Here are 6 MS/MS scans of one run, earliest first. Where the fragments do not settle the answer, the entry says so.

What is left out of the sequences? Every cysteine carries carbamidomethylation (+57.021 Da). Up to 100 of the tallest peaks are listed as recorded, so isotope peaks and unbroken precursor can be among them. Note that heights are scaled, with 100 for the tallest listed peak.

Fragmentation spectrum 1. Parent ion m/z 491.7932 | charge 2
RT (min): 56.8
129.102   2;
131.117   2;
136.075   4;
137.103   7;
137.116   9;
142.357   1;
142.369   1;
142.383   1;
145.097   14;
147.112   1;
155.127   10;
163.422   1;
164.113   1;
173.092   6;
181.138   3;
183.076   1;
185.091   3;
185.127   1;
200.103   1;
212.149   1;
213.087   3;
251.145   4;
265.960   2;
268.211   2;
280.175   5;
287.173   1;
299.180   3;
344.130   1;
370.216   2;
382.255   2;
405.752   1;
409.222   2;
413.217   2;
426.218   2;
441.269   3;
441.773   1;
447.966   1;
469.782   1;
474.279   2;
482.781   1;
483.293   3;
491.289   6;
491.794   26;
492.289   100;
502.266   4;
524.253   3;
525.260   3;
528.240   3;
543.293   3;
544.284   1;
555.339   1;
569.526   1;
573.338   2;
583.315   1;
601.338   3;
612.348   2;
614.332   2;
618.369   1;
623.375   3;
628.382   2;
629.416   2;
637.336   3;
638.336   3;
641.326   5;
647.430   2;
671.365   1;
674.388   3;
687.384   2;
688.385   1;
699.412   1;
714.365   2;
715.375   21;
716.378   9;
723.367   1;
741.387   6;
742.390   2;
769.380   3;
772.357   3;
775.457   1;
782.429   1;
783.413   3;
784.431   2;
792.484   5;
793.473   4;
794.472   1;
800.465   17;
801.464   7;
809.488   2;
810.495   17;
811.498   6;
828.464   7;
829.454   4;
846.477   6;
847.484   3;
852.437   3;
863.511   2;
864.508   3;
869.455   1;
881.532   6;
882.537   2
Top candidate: TAYR[Label:13C(6)15N(4)]VNLK[Label:13C(6)15N(2)]
Estimated probability: 99%
Could also be: none
Peak annotations:
parent 2+: 491.794
b6: 715.375
y6: 810.495
a7: 800.465
a2: 145.097
y1: 155.127
y1-H2O: 137.116
b6 M+1: 716.378
b7: 828.464
a7 M+1: 801.464
y7: 881.532
y6 M+1: 811.498
b2: 173.092
y6-NH3: 793.473
b4: 502.266
Imm-Y: 136.075
y7-NH3: 864.508
int(YR[Label:13C(6)15N(4)]VN): 543.293
y7 2+: 441.269
b5: 601.338
y7 M+1: 882.537
a6: 687.384
y2: 268.211
y3: 382.255
a5: 573.338
y5: 647.430
y7 2+ M+1: 441.773
y6 2+: 405.752
a6 M+1: 688.385
y6-NH3 M+1: 794.472

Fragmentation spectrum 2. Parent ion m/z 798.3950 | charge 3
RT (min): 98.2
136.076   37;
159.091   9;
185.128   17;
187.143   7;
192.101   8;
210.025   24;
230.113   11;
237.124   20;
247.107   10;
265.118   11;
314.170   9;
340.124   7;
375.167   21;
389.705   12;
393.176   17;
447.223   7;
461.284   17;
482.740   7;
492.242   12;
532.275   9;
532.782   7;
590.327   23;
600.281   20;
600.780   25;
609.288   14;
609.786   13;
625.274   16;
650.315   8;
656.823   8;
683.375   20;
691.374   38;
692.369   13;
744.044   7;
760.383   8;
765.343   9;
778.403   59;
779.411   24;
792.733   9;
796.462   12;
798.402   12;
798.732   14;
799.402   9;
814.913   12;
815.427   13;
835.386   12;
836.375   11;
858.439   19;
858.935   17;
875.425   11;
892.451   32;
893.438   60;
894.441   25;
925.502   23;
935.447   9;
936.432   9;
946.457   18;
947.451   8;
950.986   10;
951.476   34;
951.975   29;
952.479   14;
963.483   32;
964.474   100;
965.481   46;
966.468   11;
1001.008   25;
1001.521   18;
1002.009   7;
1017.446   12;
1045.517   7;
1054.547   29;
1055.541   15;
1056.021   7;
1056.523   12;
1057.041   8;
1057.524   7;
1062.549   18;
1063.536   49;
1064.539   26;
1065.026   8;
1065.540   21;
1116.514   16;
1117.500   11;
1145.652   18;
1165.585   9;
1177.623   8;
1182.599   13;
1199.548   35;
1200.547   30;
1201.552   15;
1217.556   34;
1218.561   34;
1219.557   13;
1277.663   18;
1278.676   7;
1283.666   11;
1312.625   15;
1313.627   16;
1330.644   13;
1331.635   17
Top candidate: YTQVWSHDVTIVAN[Deamidated]STEASRK
Estimated probability: 99%
Could also be: none
Peak annotations:
y9: 964.474
y8: 893.438
y7: 778.403
y10: 1063.536
y9 M+1: 965.481
y6: 691.374
Imm-Y: 136.076
b10-H2O: 1199.548
y17 2+: 951.476
b10: 1217.556
b10 M+1: 1218.561
b10-H2O M+1: 1200.547
y17 2+ M+1: 951.975
y10 M+1: 1064.539
y18 2+: 1001.008
y8 M+1: 894.441
b10-NH3 2+: 600.780
y7 M+1: 779.411
y5: 590.327
y10 M+2: 1065.540
b3-H2O: 375.167
b10-H2O 2+: 600.281
a2: 237.124
y16 2+: 858.439
y12: 1277.663
y9-H2O: 946.457
y16 2+ M+1: 858.935
b3: 393.176
y4: 461.284
b9: 1116.514
b11-NH3: 1313.627
b10-H2O M+2: 1201.552
b11-H2O: 1312.625
b10 2+: 609.288
y17 2+ M+2: 952.479
parent 3+ M+1: 798.732
b11: 1330.644
b10 2+ M+1: 609.786
b10 M+2: 1219.557
y7 2+: 389.705
y15 2+: 814.913
parent 3+: 798.402
y19-NH3 2+: 1056.523
b8: 1017.446
b4: 492.242
y8-H2O: 875.425
int(TQ): 230.113
b2: 265.118
b2-H2O: 247.107
Imm-W: 159.091
y10 2+: 532.275
b6: 765.343
parent-NH3 3+: 792.733
y7-H2O: 760.383
b11-H2O 2+: 656.823
y19 2+: 1065.026
y10-H2O: 1045.517
y12 M+1: 1278.676
int(SHD): 340.124
y8 2+: 447.223
y19-H2O 2+: 1056.021
y20 3+: 744.044
y9 2+: 482.740

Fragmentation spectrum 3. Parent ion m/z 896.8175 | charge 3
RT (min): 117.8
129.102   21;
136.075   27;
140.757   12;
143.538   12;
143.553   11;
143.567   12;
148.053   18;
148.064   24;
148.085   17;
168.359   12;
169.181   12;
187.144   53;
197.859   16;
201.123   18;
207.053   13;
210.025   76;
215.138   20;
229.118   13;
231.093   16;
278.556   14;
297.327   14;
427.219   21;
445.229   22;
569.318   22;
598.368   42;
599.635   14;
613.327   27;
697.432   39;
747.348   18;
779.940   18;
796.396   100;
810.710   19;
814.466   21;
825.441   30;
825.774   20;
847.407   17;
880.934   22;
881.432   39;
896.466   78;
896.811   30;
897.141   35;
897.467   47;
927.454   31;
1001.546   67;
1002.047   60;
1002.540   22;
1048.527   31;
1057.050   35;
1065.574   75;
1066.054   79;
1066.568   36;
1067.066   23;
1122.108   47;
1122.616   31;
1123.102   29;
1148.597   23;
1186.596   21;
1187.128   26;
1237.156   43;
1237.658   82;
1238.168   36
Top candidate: TLTEIQSTADRQIFEEKVGPLVGR as its M+1 isotope
Estimated probability: 90%
Could also be: none
Peak annotations:
y22 2+ M+1: 1237.658
y19 2+: 1065.574
y18 2+: 1001.546
y18 2+ M+1: 1002.047
a2: 187.144
y20 2+: 1122.108
y22 2+: 1237.156
y6: 598.368
y7: 697.432
y22 2+ M+2: 1238.168
y19-NH3 2+: 1057.050
y20 2+ M+1: 1122.616
y18 2+ M+2: 1002.540
b4: 445.229
b4-H2O: 427.219
y14 2+: 814.466
b2: 215.138

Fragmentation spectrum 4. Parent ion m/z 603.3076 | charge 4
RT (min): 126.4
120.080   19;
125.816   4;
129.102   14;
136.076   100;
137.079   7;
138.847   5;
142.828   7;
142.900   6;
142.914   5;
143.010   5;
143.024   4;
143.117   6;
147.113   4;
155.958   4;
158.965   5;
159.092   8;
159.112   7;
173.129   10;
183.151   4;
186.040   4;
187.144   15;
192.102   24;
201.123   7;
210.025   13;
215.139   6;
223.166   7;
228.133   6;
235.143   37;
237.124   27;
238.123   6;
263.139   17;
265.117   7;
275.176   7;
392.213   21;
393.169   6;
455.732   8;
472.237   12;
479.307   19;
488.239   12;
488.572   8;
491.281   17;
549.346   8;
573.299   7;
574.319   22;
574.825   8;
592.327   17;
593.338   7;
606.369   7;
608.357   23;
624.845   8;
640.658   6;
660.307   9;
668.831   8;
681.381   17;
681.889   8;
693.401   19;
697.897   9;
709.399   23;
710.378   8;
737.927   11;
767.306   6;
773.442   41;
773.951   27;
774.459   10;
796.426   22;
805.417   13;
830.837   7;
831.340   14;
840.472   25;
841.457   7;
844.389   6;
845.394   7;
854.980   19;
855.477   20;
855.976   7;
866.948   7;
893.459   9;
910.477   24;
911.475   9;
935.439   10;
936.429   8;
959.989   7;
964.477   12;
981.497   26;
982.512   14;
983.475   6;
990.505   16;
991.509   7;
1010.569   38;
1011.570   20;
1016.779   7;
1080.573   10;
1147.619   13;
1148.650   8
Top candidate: YTQVWSHDVTIVANSTEASR[Label:13C(6)15N(4)]K[Label:13C(6)15N(2)]
Estimated probability: 99%
Could also be: none
Peak annotations:
Imm-Y: 136.076
a2: 237.124
y9: 981.497
y8: 910.477
y6: 709.399
y5: 608.357
y7: 796.426
y4: 479.307
y9-NH3: 964.477
y10: 1080.573
b5-H2O: 660.307
y8 M+1: 911.475
y8-NH3: 893.459
Imm-W: 159.092
y8 2+: 455.732
y17 2+: 959.989
y16 2+: 866.948
b2: 265.117
Imm-Y M+1: 137.079
b3: 393.169

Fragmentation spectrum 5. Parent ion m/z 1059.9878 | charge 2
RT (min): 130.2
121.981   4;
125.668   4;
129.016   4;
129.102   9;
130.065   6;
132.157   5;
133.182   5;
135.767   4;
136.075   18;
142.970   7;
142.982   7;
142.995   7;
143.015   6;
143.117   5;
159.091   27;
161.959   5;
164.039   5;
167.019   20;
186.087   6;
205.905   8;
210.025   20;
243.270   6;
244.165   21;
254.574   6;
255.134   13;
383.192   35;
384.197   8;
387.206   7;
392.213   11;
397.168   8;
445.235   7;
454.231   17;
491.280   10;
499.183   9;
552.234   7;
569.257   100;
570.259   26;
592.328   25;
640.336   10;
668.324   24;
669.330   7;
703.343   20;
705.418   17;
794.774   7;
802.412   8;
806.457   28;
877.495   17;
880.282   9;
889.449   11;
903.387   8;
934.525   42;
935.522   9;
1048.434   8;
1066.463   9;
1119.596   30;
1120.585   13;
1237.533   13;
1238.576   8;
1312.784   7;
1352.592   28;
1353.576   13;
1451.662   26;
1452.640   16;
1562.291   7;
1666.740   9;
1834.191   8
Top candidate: [Delta:H(2)C(2)]-LDQADVVDCSTSVCGELPK
Estimated probability: 85%
Could also be: none of these [15%]
Peak annotations:
b5: 569.257
b3: 383.192
y12: 1352.592
y13: 1451.662
b5 M+1: 570.259
b6: 668.324
y2: 244.165
y6: 703.343
b4: 454.231
b2: 255.134
y8: 889.449
y1-H2O: 129.102
y7: 802.412
b3 M+1: 384.197
b6 M+1: 669.330
b5-NH3: 552.234

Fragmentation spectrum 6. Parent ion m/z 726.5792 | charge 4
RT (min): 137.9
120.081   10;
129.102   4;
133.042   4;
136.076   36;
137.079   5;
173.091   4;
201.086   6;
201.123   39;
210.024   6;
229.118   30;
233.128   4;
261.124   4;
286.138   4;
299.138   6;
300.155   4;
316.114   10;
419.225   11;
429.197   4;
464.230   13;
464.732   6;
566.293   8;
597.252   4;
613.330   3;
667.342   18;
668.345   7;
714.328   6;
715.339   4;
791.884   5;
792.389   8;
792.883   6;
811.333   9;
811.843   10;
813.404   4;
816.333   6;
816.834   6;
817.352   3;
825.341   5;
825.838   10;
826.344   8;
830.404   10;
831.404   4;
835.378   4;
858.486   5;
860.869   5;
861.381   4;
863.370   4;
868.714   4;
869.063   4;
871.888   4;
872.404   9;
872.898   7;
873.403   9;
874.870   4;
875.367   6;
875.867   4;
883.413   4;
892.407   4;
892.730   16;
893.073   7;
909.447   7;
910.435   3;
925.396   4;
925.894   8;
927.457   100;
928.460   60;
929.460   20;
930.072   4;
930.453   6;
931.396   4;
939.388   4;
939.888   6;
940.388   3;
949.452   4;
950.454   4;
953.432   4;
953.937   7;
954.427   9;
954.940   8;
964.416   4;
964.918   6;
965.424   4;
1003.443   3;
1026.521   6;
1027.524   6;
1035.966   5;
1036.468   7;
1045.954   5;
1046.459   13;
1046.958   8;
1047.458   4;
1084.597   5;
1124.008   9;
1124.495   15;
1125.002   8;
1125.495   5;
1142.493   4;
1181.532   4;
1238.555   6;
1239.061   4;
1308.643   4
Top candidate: no confident match

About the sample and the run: Proteins were proteolysed with trypsin. Run on Orbitrap Fusion, fragmented with HCD.